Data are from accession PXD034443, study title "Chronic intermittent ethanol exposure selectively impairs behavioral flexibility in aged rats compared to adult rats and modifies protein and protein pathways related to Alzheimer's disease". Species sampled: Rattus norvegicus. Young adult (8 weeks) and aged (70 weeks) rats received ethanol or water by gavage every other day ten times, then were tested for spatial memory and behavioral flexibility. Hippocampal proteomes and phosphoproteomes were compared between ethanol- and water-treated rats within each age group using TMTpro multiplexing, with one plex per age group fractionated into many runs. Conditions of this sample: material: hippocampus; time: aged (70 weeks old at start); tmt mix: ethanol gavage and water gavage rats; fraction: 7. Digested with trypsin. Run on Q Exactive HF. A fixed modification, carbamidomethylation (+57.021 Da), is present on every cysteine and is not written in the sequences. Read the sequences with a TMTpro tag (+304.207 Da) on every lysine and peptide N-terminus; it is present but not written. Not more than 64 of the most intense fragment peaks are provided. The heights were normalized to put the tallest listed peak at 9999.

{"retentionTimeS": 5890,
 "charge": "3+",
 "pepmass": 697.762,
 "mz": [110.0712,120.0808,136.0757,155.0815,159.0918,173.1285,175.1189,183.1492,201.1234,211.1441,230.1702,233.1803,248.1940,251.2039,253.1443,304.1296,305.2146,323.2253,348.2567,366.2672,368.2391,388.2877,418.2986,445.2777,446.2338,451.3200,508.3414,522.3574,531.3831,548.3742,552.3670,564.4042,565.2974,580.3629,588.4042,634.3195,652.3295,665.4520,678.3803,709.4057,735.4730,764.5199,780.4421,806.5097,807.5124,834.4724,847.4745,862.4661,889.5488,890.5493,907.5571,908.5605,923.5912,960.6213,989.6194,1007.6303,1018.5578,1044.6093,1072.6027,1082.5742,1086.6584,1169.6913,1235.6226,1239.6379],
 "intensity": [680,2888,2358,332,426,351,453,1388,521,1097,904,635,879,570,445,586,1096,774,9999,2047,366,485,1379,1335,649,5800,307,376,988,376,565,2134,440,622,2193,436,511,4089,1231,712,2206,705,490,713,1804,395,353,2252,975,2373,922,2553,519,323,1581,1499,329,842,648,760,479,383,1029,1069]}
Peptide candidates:
1. LLGFATVYGTVTLK, probability 0.99
Molecular formula: C87[13C]14H165N17[15N]4O25 | Explained intensity: 37% | Bonds covered: 11 of 13 | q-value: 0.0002 | Protein: Metabotropic glycine receptor (Gpr158, D4A6L0) | Protein positions: 489-502 | Taxon: Rattus norvegicus | Order not shown by the fragments: V7-Y8, G9-T10
Peak labels: y1 (451.32) | y3 (665.45) | F immonium (120.08) | Y immonium (136.08) | b4 (735.47) | b3 (588.40) | y2 (564.40) | b1 (418.30) | cleaved tag (305.21) | b2 (531.38) | b6-H2O (889.55) | b6 (907.56) | b5 (806.51) | y4 (764.52) | b8 (1169.69)